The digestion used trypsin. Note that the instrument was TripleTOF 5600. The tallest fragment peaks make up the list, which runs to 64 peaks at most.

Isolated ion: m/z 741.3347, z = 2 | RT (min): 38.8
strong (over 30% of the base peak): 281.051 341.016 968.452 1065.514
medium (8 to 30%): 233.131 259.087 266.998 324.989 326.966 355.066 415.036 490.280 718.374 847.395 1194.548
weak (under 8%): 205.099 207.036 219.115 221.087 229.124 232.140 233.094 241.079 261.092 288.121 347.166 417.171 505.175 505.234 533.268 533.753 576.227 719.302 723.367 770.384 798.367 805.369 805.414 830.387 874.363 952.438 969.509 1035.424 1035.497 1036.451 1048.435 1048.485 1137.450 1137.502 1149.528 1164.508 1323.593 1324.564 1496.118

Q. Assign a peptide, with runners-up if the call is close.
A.
* SAEEPYSNNPAFR: 99%

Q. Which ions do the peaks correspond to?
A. b(3) = 288.121, y(4) = 490.280, y(9)(2+) = 533.268, y(6) = 718.374, y(8) = 968.452, y(9)-17 = 1048.485, y(9) = 1065.514, y(10) = 1194.548, y(11) = 1323.593

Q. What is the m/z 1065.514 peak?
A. The identity of the m/z 1065.514 peak is y(9): the last 9 residues (PYSNNPAFR), charge 1+.